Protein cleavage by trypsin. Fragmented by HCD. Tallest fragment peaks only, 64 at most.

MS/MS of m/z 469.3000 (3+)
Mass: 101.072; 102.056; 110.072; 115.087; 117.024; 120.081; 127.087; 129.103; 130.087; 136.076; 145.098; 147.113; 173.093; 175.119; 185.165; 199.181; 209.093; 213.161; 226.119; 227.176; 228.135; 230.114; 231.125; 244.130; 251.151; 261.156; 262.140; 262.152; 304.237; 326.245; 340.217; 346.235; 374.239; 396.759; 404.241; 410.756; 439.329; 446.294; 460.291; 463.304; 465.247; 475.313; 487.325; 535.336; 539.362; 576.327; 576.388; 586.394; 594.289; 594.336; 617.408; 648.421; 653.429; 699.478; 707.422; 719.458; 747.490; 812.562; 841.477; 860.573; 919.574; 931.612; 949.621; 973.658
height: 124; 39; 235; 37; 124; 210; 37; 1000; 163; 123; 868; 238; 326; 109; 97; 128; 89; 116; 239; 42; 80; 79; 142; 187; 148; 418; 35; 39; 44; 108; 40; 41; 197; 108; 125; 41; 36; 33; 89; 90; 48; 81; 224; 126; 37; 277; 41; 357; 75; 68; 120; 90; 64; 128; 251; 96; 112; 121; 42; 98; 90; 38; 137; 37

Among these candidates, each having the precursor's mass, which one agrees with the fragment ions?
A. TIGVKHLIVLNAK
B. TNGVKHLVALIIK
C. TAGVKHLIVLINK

C, that is, TAGVKHLIVLINK. The counts of b and y ions that match are 1 for A, 1 for B and 18 for C.

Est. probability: 0.90
Peaks accounted for: 110.072 imm. H, 129.103 y1-H2O, 130.087 y1-NH3, 145.098 a2, 147.113 y1, 173.093 b2, 185.165 int IV-CO, 199.181 int LI-CO, 213.161 int IV, 227.176 int LI, 228.135 int IN, 230.114 b3, 244.130 y2-NH3, 251.151 int HL, 261.156 y2, 326.245 int LIV, 374.239 y3, 410.756 b8++, 439.329 int LIVL, 460.291 b9++, 463.304 int HLIV, 475.313 y8++, 487.325 y4, 539.362 y9++, 576.327 b6-H2O, 586.394 y5, 594.336 b6, 617.408 y11++, 699.478 y6, 707.422 b7, 812.562 y7, 919.574 b9, 949.621 y8